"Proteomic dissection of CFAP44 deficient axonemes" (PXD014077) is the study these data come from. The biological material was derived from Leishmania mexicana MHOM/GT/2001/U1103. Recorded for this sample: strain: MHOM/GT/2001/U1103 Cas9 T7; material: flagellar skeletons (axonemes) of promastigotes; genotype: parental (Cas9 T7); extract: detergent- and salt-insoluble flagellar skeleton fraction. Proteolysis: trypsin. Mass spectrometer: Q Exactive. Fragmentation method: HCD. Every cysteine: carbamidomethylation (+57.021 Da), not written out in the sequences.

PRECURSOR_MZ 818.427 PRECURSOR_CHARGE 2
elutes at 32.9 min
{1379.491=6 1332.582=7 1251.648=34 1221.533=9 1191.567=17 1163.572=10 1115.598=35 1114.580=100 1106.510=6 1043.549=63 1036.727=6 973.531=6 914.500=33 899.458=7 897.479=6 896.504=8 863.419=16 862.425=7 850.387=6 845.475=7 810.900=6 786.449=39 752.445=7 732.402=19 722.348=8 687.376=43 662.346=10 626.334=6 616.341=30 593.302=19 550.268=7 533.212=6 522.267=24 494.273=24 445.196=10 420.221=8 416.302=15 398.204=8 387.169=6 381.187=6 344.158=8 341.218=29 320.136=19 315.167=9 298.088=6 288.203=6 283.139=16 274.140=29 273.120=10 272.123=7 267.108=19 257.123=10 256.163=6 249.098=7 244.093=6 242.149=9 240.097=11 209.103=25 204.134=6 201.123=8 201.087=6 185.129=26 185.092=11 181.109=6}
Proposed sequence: LAAEHAEQVAGLEAAR, 99%
Molecular formula: C69H114N22O24
Monoisotopic mass: 1634.8376 Da
Intensity explained: 59%
Backbone bonds with an ion: 9 of 15
Protein match: Uncharacterized protein (LMXM_32_2270, E9B466)
Organism: Leishmania mexicana
Observed mass: 1634.839 Da
Residues whose order the peaks leave open: L1-A2, G11-R16
Assignments: y6 = 616.341; y7 +A = 687.376; y8 +V = 786.449; y9 +Q = 914.500; y10 +E = 1043.549; y11 +A = 1114.580; y12 +H = 1251.648; y12++ = 626.334; b2 +LA = 185.129; b3 +A = 256.163; b5 +EH = 522.267; b6 +A = 593.302; b7 +E = 722.348; y9-H2O = 896.504; y9-NH3 = 897.479; a5 = 494.273; internal-HA-CO = 181.109; internal-AE = 201.087; internal-HA = 209.103; internal-AGL = 242.149; internal-EH-H2O = 249.098; internal-EH = 267.108; internal-AAE = 272.123; internal-VAGL = 341.218